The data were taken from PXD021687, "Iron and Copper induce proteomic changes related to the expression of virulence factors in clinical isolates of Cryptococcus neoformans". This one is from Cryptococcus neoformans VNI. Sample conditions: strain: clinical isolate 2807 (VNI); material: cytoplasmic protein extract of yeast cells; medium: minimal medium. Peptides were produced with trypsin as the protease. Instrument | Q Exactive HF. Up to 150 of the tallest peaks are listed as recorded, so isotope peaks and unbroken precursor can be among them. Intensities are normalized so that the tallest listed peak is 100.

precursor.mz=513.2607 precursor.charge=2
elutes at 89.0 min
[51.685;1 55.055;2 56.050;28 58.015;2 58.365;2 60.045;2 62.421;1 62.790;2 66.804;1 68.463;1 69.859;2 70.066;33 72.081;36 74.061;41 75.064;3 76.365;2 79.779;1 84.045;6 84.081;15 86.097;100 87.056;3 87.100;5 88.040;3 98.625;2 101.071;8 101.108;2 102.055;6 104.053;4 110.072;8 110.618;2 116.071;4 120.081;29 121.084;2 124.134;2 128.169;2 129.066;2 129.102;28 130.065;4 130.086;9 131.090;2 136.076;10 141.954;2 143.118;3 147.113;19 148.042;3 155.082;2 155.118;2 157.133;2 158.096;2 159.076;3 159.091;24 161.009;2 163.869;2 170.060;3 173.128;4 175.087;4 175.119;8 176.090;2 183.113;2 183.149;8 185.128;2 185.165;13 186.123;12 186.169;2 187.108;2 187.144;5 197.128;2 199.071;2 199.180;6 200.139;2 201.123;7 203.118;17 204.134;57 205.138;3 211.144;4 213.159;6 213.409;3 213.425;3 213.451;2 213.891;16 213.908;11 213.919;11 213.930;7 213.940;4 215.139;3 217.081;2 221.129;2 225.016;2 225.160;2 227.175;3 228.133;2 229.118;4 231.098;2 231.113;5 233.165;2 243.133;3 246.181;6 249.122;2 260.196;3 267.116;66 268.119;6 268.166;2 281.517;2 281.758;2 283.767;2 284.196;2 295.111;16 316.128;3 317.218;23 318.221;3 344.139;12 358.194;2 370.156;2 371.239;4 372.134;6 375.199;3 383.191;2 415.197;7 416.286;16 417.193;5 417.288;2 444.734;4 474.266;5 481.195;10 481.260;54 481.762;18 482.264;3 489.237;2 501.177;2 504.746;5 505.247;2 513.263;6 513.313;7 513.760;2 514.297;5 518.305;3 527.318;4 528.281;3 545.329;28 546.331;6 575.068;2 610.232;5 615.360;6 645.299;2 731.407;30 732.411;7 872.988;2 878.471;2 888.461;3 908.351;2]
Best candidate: M[+15.9949]FWEVLGK (confidence 99%)
Chemical formula: C49H72N10O12S | Calculated monoisotopic mass: 1024.5052 Da | Error: +1.6 ppm | Bond coverage: 7 of 7 | Protein match: Catalase (CNAG_05256, J9VJW0) | Organism: Cryptococcus neoformans | Neutral mass: 1024.507 Da
Assigned peaks: 147.11: y1+, 204.13: y2+, 317.22: y3+, 416.29: y4+, 545.33: y5+, 731.41: y6+, 878.47: y7+, 295.11: b2+, 481.20: b3+, 610.23: b4+, 129.10: y1-H2O+, 130.09: y1-NH3+, 186.12: y2-H2O+, 187.11: y2-NH3+, 527.32: y5-H2O+, 231.11: b2-CH4SO+, 417.19: b3-CH4SO+, 645.30: b5-CH4SO+, 267.12: a2+, 481.26: precursor-CH4SO++, 504.75: precursor-NH3++, 513.26: precursor++, 185.17: int. VL-CO, 201.12: int. EV-CO, 213.16: int. VL, 229.12: int. EV, 316.13: int. WE, 415.20: int. WEV, 528.28: int. WEVL, 72.08: imm(V), 84.05: imm(E-H2O), 84.08: imm(K-NH3), 86.10: imm(L/I), 101.11: imm(K), 102.06: imm(E), 104.05: imm(M), 120.08: imm(F), 159.09: imm(W), 87.10: imm(L/I) iso1, 121.08: imm(F) iso1, 131.09: y1-NH3+ iso1, 186.17: int. VL-CO iso1, 205.14: y2+ iso1, 268.12: a2+ iso1, 318.22: y3+ iso1, 417.29: y4+ iso1, 481.76: precursor-CH4SO++ iso1, 482.26: precursor-CH4SO++ iso2, 505.25: precursor-NH3++ iso1, 513.76: precursor++ iso1, 546.33: y5+ iso1, 732.41: y6+ iso1